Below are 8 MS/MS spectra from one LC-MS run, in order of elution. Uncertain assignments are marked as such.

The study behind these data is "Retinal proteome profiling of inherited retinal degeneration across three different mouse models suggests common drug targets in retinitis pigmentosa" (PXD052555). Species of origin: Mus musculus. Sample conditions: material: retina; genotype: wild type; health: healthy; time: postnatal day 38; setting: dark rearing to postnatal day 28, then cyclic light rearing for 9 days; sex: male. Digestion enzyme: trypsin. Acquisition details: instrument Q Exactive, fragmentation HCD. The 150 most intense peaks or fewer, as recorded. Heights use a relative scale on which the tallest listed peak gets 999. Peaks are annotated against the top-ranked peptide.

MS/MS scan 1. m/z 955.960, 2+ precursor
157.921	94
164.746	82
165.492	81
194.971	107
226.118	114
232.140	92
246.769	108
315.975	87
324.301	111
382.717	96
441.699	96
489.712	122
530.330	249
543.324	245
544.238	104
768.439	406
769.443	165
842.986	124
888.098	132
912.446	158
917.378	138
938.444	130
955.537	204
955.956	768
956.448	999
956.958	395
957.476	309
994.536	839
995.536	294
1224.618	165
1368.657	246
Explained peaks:
y2 +GR	232.14
y5 +PLT	543.32
y7 +PQ	768.44
y9 +PE	994.54
y11 +TE	1224.62
y13 +GS	1368.66
b3 +PGA	226.12
b10	917.38
precursor++	955.96
y7 iso1	769.44
y9 iso1	995.54
Match: PGASTEGSTEPEPQPLTGR 90%

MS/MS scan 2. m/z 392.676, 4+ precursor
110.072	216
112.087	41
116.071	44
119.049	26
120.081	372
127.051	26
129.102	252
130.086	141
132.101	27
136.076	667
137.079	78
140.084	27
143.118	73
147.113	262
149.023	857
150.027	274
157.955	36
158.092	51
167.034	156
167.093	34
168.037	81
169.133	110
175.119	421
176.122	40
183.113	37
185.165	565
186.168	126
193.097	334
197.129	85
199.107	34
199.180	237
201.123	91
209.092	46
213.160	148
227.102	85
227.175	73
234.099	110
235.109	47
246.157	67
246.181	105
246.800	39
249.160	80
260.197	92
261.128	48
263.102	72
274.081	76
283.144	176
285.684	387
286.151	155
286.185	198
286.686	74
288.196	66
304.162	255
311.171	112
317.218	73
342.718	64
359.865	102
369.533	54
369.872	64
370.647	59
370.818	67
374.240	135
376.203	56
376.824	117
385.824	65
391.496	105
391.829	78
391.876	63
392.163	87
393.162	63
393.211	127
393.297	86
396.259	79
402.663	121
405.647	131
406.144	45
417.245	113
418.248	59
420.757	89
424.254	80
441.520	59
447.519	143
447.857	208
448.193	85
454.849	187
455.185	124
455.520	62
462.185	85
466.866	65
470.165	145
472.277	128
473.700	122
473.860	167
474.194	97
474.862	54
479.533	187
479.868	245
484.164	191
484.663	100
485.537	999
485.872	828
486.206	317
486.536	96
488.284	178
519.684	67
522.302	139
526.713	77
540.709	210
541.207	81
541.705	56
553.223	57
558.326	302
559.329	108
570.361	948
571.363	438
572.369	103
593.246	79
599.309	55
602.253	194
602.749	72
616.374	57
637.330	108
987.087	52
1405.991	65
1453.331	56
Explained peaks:
y1 +R	175.12
y2 +E	304.16
y3 +L	417.25
y4 +A	488.28
y8++	473.70
y11++ +GAE	602.25
y12+++ +H	447.52
y14+++ +GG	485.54
b11++	540.71
y1-NH3	158.09
y2-H2O	286.15
y11-H2O++	593.25
a2	143.12
immonium H	110.07
immonium R-NH3	112.09
immonium Y	136.08
immonium Y iso1	137.08
y1 iso1	176.12
y3 iso1	418.25
y12+++ iso1	447.86
y12+++ iso2	448.19
y14+++ iso1	485.87
y14+++ iso2	486.21
b11++ iso1	541.21
b11++ iso2	541.71
Match: IGGHGAEYGAEALER with a calcium ion in place of two protons (+37.947 Da); the site is not settled 90%

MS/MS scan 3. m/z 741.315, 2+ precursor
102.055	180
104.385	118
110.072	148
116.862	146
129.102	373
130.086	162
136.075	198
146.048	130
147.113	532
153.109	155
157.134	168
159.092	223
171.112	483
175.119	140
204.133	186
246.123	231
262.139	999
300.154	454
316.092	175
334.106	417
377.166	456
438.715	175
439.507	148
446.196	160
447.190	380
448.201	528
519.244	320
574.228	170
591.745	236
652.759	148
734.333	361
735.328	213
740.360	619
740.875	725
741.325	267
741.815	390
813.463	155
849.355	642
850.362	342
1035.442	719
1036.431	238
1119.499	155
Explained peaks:
y1 +K	147.11
y2 +D	262.14
y3 +D	377.17
y4 +A	448.20
y5 +A	519.24
y7 +NT	734.33
y8 +N[+0.9840]	849.36
y9 +W	1035.44
y10++ +M[+15.9949]	591.75
b2 +LG	171.11
b3 +E	300.15
b4 +M[+15.9949]	447.19
y1-H2O	129.10
y1-NH3	130.09
GEM[+15.9949] internal	334.11
immonium E	102.06
immonium W	159.09
y8 iso1	850.36
Match: LGEM[+15.9949]WN[+0.9840]NTAADDK 95%

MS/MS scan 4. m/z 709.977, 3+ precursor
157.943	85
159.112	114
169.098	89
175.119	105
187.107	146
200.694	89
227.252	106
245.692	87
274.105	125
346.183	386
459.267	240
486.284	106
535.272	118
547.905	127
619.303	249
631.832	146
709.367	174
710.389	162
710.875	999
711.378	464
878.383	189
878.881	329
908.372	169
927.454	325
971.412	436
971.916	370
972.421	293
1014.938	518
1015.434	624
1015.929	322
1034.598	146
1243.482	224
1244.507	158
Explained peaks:
y1 +R	175.12
y4 +GGG	346.18
y5 +L	459.27
y6 +C[+57.0215]	619.30
y8 +C[+57.0215]E	908.37
y11 +GYD	1243.48
y15++	878.38
y17++ +GE	971.41
y18++ +S	1014.94
b2 +VS	187.11
b2-H2O	169.10
a2	159.11
SGE internal	274.11
y15++ iso1	878.88
y17++ iso1	971.92
y17++ iso2	972.42
y18++ iso1	1015.43
y18++ iso2	1015.93
Match: VSGELQRN[+0.9840]GYDC[+57.0215]EC[+57.0215]LGGGR 95%

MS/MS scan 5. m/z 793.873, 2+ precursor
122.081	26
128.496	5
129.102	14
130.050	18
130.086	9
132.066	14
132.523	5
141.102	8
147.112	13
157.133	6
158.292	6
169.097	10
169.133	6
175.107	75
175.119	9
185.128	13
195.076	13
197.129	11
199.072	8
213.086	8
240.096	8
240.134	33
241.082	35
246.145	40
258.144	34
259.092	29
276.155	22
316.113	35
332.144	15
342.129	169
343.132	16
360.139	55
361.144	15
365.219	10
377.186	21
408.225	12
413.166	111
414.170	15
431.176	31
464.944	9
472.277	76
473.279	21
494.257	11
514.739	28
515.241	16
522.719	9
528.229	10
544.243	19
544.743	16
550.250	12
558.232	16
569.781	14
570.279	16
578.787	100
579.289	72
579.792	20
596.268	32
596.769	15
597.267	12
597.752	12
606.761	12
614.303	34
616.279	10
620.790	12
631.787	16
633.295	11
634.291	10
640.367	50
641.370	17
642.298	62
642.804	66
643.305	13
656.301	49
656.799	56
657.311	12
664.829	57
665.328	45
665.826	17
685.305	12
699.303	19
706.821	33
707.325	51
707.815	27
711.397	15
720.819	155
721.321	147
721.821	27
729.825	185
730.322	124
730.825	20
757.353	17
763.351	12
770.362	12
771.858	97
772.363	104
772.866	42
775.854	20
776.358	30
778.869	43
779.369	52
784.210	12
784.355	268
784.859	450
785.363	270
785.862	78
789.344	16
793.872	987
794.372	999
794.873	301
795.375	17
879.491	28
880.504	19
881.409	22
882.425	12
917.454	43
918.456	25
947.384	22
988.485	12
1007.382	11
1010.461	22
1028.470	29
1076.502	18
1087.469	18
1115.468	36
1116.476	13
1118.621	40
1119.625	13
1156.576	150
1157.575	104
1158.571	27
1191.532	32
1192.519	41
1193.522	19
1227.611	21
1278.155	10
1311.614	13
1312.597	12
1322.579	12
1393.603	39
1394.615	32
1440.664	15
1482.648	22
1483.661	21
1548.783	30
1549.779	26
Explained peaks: none
Match: not identified

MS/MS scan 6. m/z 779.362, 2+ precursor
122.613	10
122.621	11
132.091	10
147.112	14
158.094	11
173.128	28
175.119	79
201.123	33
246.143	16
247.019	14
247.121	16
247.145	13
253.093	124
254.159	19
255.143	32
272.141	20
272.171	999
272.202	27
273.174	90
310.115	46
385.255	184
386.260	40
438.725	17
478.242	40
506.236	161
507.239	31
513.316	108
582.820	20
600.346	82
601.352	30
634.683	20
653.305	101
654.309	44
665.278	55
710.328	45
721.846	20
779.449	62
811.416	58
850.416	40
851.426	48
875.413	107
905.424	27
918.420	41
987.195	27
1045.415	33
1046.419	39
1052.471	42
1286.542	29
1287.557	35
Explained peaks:
y1 +R	175.12
y2 +P	272.17
y3 +L	385.26
y4 +Q	513.32
y5 +S	600.35
y13++	721.85
b2 +DH	253.09
b3 +G	310.12
b5 +PV	506.24
b6 +F	653.31
b7 +G	710.33
b12	1286.54
y1-NH3	158.09
y2-NH3	255.14
a5	478.24
VF internal	247.15
y2 iso1	273.17
y3 iso1	386.26
b5 iso1	507.24
y5 iso1	601.35
b6 iso1	654.31
Match: DHGPVFGPC[+47.9847]SQLPR 90%

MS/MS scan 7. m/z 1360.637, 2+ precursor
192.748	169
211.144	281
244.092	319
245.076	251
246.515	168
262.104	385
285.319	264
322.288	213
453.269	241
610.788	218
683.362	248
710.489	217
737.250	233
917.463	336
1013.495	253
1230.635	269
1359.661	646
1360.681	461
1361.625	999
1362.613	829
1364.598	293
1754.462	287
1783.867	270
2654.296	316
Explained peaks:
y2 +QD	262.10
b2 +PL	211.14
b4 +IE	453.27
b6 +TE	683.36
b8 +FS	917.46
b11 +ALE	1230.64
y2-H2O	244.09
y2-NH3	245.08
Match: PLIETEFSALEEPGGESELTESLQD 90%

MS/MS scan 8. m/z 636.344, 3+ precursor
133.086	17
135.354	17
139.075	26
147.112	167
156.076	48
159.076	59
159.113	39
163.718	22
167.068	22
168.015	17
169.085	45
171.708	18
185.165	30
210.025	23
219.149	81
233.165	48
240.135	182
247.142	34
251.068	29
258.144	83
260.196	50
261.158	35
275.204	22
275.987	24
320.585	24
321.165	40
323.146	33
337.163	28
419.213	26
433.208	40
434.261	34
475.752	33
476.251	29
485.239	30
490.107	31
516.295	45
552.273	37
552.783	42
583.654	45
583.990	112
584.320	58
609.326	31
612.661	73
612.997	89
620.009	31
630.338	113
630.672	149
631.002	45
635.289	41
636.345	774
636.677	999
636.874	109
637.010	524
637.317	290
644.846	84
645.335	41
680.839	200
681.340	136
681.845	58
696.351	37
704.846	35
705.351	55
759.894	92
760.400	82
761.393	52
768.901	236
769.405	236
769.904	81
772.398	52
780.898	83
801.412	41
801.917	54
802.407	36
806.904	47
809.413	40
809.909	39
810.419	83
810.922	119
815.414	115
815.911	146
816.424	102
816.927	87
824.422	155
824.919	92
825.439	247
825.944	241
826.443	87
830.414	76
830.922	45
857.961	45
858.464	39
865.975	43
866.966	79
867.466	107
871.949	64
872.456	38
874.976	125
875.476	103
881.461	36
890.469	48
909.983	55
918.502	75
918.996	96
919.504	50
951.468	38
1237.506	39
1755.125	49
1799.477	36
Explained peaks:
y1 +K	147.11
y2 +L	260.20
y4 +SS	434.26
y15++	768.90
y16++ +L	825.44
y17++ +V	874.98
y17+++	583.65
y18+++ +S	612.66
b2 +AS	159.08
b3 +V	258.14
y15-H2O++	759.89
y17-H2O++	865.98
y18-NH3++	909.98
b3-H2O	240.14
precursor-H2O+++	630.34
precursor-NH3+++	630.67
precursor+++	636.35
y18+++ iso1	613.00
precursor-NH3+++ iso1	631.00
precursor+++ iso1	636.68
precursor+++ iso2	637.01
y15-H2O++ iso1	760.40
y15++ iso1	769.41
y15++ iso2	769.90
y16++ iso1	825.94
y16++ iso2	826.44
y17++ iso1	875.48
Match: ASVLGQLASLPGLDLSSLK with a calcium ion in place of two protons (+37.947 Da) (unlocalised) 40%